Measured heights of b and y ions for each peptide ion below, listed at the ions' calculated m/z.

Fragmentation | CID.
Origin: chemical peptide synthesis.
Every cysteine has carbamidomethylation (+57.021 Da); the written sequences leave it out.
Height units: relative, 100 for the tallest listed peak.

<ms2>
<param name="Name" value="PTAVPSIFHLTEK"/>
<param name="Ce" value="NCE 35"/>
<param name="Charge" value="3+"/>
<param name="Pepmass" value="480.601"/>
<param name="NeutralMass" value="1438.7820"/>
<x>138.581 147.113 189.105 199.108 270.145 276.155 314.177 369.213 377.203 387.711 444.253 466.266 475.758 487.769 490.287 532.300 536.295 553.298 585.830 621.348 627.346 647.346 666.382 671.872 774.414 813.451 887.499 950.509 974.531 1063.594 1071.583 1170.652</x>
<ab>1 2 1 6 4 1 4 8 4 9 2 4 1 1 5 1 100 5 8 16 10 6 5 24 10 2 2 1 1 1 9 1</ab>
<ann>"y2^2" "y1" "y3^2" "b2" "b3" "y2" "y5^2" "b4" "y3" "y6^2" "y7^2" "b5" "b9^2" "y8^2" "y4" "b10^2" "y9^2" "b6" "y10^2" "y11^2" "y5" "b12^2" "b7" "y12^2" "y6" "b8" "y7" "b9" "y8" "b10" "y9" "y10"</ann>
</ms2>

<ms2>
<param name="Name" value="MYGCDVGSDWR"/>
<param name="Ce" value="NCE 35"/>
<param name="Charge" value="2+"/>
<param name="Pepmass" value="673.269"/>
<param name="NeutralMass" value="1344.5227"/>
<x>295.111 352.133 360.177 361.198 417.691 476.225 497.706 512.163 526.217 563.257 607.748 620.279 627.190 719.347 726.259 783.280 834.374 870.312 985.339 994.405 1051.426 1171.418 1214.490</x>
<ab>12 9 5 58 4 14 10 12 25 18 25 100 39 27 28 6 32 8 32 11 94 19 5</ab>
<ann>"b2" "b3" "y6^2" "y2" "y7^2" "y3" "y8^2" "b4" "y9^2" "y4" "y10^2" "y5" "b5" "y6" "b6" "b7" "y7" "b8" "b9" "y8" "y9" "b10" "y10"</ann>
</ms2>

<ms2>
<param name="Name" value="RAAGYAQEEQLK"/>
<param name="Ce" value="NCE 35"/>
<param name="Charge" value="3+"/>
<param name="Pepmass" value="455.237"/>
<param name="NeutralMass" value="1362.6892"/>
<x>147.113 178.606 228.146 259.153 260.137 260.197 295.656 299.183 323.674 356.204 359.685 387.703 423.222 424.206 488.728 504.753 517.298 519.267 533.264 552.757 568.783 590.305 609.299 646.341 718.363 774.399 845.436 847.406</x>
<ab>12 1 19 4 14 14 78 1 7 13 73 80 32 85 13 3 55 92 1 28 52 65 100 92 12 33 3 1</ab>
<ann>"y1" "b4^2" "b2" "y4^2" "b5^2" "y2" "b6^2" "b3" "y5^2" "b4" "b7^2" "y6^2" "y7^2" "b8^2" "b9^2" "y8^2" "y4" "b5" "y9^2" "b10^2" "y10^2" "b6" "b11^2" "y5" "b7" "y6" "y7" "b8"</ann>
</ms2>

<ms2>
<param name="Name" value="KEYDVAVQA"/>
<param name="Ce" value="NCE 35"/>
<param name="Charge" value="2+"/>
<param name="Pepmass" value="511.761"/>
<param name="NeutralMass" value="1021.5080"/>
<x>218.114 258.145 317.182 318.155 353.674 388.219 403.208 421.208 467.237 487.287 536.235 602.314 635.304 706.341 765.378 805.409 894.420 933.468</x>
<ab>38 3 11 2 4 36 100 5 99 8 4 3 56 46 2 97 1 3</ab>
<ann>"y2" "b2" "y3" "b5^2" "b6^2" "y4" "b7^2" "b3" "b8^2" "y5" "b4" "y6" "b5" "b6" "y7" "b7" "y8" "b8"</ann>
</ms2>

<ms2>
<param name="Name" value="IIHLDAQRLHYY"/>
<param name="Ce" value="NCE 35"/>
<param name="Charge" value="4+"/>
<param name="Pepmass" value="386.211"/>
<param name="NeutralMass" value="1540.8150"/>
<x>182.081 227.175 239.163 251.134 296.676 298.147 316.519 332.195 345.145 354.214 364.234 376.198 396.224 399.900 439.223 454.254 474.275 475.746 476.918 477.318 482.203 530.817 533.259 589.801 592.345 595.287 599.346 658.331 663.382 680.878 751.389 879.447 947.542 950.484 1060.626</x>
<ab>3 1 1 3 1 1 1 1 5 1 4 1 1 6 14 3 1 5 100 100 1 2 3 5 1 1 4 1 1 1 1 1 1 1 1</ab>
<ann>"y1" "b2" "b4^2" "y5^3" "b5^2" "y4^2" "b8^3" "b6^2" "y2" "b9^3" "b3" "y5^2" "b7^2" "b10^3" "y10^3" "b11^3" "b8^2" "y7^2" "y11^3" "b4" "y3" "b9^2" "y8^2" "y9^2" "b5" "y4" "b10^2" "y10^2" "b6" "b11^2" "y5" "y6" "b8" "y7" "b9"</ann>
</ms2>